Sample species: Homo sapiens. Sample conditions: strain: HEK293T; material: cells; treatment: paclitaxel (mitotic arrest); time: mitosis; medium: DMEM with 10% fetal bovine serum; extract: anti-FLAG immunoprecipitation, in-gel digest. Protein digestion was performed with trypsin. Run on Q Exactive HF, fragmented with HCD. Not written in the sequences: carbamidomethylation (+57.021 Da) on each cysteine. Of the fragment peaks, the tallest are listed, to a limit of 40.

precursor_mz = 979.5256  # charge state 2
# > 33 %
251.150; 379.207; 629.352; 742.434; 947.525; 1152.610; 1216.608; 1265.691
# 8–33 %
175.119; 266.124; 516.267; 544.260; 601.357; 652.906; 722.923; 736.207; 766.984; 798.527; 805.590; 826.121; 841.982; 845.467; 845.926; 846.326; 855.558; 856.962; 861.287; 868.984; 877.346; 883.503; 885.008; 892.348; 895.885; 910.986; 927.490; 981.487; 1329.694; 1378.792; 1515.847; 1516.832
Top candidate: IHQHILPQGQGM(ox)LSGIGR
Confidence in the match: 90%
Calculated mass: 1957.0316 Da; Explained intensity: 54%; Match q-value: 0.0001; Protein match: Nuclear pore complex protein Nup133 (NUP133, Q8WUM0); Position in protein: 240-257; Organism: Homo sapiens; Precursor neutral mass: 1957.037 Da; Order taken from the database: I1-H2, P7-G17
Ion assignments: y12-CH4SO (1152.610), y12 (1216.608), b3 (379.207), b5 (629.352), y13-CH4SO (1265.691), b6 (742.434), b2 (251.150), p-CH4SO++ (947.525), b4 (516.267), y13 (1329.694), y15-CH4SO (1515.847), a5 (601.357), y1 (175.119), internal HQ (266.124)